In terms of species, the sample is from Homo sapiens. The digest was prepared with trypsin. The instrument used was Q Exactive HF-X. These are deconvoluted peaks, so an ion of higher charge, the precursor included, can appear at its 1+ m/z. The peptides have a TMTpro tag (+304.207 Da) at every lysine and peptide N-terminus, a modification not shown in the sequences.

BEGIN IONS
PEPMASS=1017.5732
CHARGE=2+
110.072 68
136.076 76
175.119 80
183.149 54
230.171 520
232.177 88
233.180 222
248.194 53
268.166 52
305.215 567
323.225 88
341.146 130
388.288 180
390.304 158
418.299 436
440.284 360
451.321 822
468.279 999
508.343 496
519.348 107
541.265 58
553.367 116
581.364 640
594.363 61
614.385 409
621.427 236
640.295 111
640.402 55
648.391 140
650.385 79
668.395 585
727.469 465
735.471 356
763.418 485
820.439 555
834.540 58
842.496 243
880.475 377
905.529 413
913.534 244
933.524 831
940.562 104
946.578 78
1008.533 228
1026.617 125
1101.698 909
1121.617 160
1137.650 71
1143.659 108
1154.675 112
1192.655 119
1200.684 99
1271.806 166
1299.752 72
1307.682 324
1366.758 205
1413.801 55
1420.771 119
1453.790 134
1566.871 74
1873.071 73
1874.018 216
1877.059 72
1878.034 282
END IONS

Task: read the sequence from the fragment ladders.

The precursor sits at m/z 1017.5732 with charge 2+, so the neutral mass is 2033.132 Da.

y ladder from the C-terminus, baseline water + proton = 19.018:
y1 451.321: +432.303 = K(+304.21)
y2 614.385: +163.064 = Y
y3 727.469: +113.084 = L/I
y4 842.496: +115.027 = D
y5 913.534: +71.038 = A
y6 1026.617: +113.083 = L/I
y7 1154.675: +128.058 = Q
y9 1366.758: +212.083 = perhaps D + P (order unknown)
y10 1453.790: +87.032 = S
y11 1566.871: +113.081 = L/I
Gap between the last y ion and the whole peptide (MH+): 467.27 = Y with the terminal +304.21

The b ions, taken from the N-terminus, build up from a proton (1.007):
b1 468.279: +467.272 = Y with the terminal +304.21
b2 581.364: +113.085 = L/I
b3 668.395: +87.031 = S
b5 880.475: +212.080 = perhaps D + P (order unknown)
b6 1008.533: +128.058 = Q
b7 1121.617: +113.084 = L/I
b8 1192.655: +71.038 = A
b9 1307.682: +115.027 = D
b10 1420.771: +113.089 = L/I
End of the b ladder to MH+ - H2O: 595.36 = perhaps K(+304.21) + Y (order unknown)

These steps get as far as YLS[gap 212.080]QLADLYK, leaving the gaps open. L is written for L/I.

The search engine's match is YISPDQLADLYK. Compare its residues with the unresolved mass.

Gap 212.080 -> PD (212.080)
Total: 2033.133 Da calculated, 2033.132 Da from the precursor.

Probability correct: 0.99
Explained peaks: 451.32 (y1) | 614.39 (y2) | 727.47 (y3) | 842.50 (y4) | 913.53 (y5) | 1026.62 (y6) | 1154.68 (y7) | 1366.76 (y9) | 1453.79 (y10) | 1566.87 (y11) | 468.28 (b1) | 581.36 (b2) | 668.40 (b3) | 880.48 (b5) | 1008.53 (b6) | 1121.62 (b7) | 1192.66 (b8) | 1307.68 (b9) | 1420.77 (b10) | 1137.65 (y7-NH3) | 650.39 (b3-H2O) | 440.28 (a1) | 553.37 (a2) | 640.40 (a3) | 341.15 (internal PDQ) | 640.30 (internal PDQLAD) | 136.08 (immonium Y) | 305.22 (tag ion)